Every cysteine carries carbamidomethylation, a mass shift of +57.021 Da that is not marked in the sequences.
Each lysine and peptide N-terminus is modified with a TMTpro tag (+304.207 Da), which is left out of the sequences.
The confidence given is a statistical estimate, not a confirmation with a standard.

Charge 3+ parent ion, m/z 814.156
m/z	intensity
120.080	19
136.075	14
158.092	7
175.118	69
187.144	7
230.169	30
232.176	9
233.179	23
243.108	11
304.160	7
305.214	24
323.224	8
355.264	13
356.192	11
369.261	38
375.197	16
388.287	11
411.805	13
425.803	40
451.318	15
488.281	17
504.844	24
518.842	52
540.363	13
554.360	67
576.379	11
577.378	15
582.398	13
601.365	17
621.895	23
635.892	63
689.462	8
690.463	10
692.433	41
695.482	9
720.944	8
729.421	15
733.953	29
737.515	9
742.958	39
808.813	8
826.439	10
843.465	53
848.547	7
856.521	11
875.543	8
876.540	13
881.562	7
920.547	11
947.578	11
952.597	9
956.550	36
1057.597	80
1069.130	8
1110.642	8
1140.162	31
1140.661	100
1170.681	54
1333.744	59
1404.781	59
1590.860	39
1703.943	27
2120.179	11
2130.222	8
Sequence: KLWAYLTINQLLAER
Chance of being right: 0.99
Lower-ranked matches: none in contention
Chemical formula: C102[13C]14H188N24[15N]4O28
Calculated mass: 2439.4499 Da
Explained intensity: 67%
Bonds covered: 14 of 14
From protein: Inter-alpha-trypsin inhibitor heavy chain H2 (ITIH2, P19823)
Location: 582-596
Organism: Homo sapiens
Neutral mass: 2439.446 Da
Order not shown by the fragments: none
Explained peaks: 175.118 is y1 +R; 304.160 is y2 +E; 375.197 is y3 +A; 488.281 is y4 +L; 601.365 is y5 +L; 729.421 is y6 +Q; 843.465 is y7 +N; 956.550 is y8 +I; 1057.597 is y9 +T; 1170.681 is y10 +L; 1333.744 is y11 +Y; 1404.781 is y12 +A; 1590.860 is y13 +W; 1703.943 is y14 +L; 737.515 is b1 +K; 369.261 is b1++; 425.803 is b2++ +L; 518.842 is b3++ +W; 554.360 is b4++ +A; 635.892 is b5++ +Y; 692.433 is b6++ +L; 742.958 is b7++ +T; 856.521 is b9++ +IN; 920.547 is b10++ +Q; 158.092 is y1-NH3; 826.439 is y7-NH3; 733.953 is b7-H2O++; 243.108 is NQ internal; 356.192 is INQ internal; 136.075 is imm Y; 305.214 is cleaved tag

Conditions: The sample was prepared from Homo sapiens. The digest was prepared with trypsin. Fragmentation: HCD; instrument: Orbitrap Exploris 480.